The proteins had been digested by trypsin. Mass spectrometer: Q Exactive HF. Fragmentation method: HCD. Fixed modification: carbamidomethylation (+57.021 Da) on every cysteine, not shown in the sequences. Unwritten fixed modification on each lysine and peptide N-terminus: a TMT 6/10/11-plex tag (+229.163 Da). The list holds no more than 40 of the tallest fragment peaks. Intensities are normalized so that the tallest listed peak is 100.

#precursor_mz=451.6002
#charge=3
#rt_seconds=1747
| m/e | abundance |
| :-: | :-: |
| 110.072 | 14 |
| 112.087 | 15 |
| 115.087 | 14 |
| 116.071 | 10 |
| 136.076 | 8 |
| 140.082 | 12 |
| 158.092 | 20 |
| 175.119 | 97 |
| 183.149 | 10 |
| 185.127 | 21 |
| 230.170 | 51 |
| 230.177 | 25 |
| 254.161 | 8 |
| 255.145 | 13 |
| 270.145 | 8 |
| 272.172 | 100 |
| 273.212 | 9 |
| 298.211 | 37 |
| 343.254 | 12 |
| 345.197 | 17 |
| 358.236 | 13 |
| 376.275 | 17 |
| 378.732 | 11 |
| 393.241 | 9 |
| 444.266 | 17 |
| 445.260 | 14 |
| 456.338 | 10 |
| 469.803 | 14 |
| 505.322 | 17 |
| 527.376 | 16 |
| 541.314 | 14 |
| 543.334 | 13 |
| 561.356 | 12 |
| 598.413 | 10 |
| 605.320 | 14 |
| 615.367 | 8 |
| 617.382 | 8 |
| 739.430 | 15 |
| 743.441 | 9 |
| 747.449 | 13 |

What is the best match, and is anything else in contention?
DVVGRPIDPR
Est. probability: 99%

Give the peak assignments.
175.12 = y1 +R; 272.17 = y2 +P; 345.20 = b1 +D; 444.27 = b2 +V; 543.33 = b3 +V; 378.73 = b5++ +GR; 541.31 = b8++ +PID; 158.09 = y1-NH3; 254.16 = y2-H2O; 255.15 = y2-NH3; 739.43 = b5-NH3; 112.09 = imm. R-NH3; 230.17 = tag ion

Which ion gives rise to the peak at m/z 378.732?
At m/z 378.732: b5++, corresponding to the first 5 residues (DVVGR), charge 2+.

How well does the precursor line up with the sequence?
Theoretical m/z = 451.5998, thus error = +0.9 ppm.

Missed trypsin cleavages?
No site was missed.

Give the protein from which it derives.
SR-related and CTD-associated factor 8 (SCAF8, Q9UPN6), residues 1037 to 1046.